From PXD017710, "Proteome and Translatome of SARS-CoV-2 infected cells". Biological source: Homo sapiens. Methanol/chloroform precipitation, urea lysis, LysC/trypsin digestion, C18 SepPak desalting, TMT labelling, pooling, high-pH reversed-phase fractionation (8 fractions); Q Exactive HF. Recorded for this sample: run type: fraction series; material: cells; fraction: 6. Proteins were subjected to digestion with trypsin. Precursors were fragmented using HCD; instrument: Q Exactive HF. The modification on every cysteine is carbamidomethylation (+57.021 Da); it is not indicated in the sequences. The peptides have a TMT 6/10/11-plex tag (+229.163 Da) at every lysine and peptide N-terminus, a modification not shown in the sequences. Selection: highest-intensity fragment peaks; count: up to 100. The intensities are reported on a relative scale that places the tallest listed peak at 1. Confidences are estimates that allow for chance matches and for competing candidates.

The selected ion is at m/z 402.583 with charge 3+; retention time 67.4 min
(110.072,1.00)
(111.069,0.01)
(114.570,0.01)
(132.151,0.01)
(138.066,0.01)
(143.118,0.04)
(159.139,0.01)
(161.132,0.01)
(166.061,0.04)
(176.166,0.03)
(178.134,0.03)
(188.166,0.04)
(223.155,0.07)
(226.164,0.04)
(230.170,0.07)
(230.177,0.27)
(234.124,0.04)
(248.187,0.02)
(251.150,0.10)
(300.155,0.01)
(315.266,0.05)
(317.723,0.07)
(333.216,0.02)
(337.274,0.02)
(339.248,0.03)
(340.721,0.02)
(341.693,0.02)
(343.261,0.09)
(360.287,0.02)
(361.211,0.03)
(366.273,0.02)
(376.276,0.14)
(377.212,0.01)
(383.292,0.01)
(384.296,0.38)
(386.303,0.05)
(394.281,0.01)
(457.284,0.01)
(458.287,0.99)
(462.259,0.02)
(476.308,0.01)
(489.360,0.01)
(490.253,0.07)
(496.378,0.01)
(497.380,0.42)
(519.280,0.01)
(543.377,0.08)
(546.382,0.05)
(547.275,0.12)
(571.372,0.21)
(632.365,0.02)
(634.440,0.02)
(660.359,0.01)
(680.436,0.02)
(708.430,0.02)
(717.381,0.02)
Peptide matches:
1) MEGIGLK | 90%
Elemental formula: C48[13C]8H98N10[15N]2O14S
Calculated mass: 1204.7255 Da
Share of listed intensity explained: 12%
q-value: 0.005
Source protein: PRA1 family protein 3 (ARL6IP5, O75915)
Protein positions: 152-158
Observed mass: 1204.727 Da
Stretches of unproven order: none
Interpreted peaks:
376.276,y1+ +K
489.360,y2+ +L
546.382,y3+ +G
361.211,b1+ +M
490.253,b2+ +E
547.275,b3+ +G
660.359,b4+ +I
717.381,b5+ +G
333.216,a1+
462.259,a2+
519.280,a3+
632.365,a4+
230.170,intact tag